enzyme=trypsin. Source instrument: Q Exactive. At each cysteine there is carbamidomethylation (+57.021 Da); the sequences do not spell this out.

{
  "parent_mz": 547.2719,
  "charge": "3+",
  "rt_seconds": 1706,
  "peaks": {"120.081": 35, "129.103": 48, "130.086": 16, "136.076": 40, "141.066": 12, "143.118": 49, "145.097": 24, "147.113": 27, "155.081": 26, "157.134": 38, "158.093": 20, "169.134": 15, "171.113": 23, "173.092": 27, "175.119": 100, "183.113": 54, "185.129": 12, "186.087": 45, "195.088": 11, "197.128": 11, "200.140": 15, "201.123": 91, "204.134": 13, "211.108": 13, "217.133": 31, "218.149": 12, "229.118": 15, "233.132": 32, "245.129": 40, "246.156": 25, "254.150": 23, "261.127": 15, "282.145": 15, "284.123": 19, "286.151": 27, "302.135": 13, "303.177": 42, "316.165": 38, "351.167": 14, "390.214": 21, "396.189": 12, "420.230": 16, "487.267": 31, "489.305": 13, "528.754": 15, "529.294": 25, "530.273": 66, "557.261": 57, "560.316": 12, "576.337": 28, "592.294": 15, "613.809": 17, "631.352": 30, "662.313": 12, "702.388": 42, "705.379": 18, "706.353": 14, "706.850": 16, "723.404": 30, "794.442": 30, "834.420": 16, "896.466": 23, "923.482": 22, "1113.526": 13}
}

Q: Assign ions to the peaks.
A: y1 (175.12), y5 (560.32), y6 (631.35), y7 (702.39), y8++ (420.23), y9 (896.47), y10++ (528.75), y11 (1113.53), y11++ (557.26), y12++ (613.81), y14++ (706.35), b2 (229.12), y1-NH3 (158.09), y2-NH3 (245.13), y13-NH3++ (662.31), b2-H2O (211.11), b3-H2O (282.15), b4-H2O (396.19), a2 (201.12), y14++ M+1 (706.85)

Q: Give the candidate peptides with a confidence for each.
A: EVANIGCGHAANALSR (confident)

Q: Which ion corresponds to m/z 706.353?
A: Assignment for m/z 706.353: y14++, i.e. the last 14 residues (ANIGCGHAANALSR), charge 2+.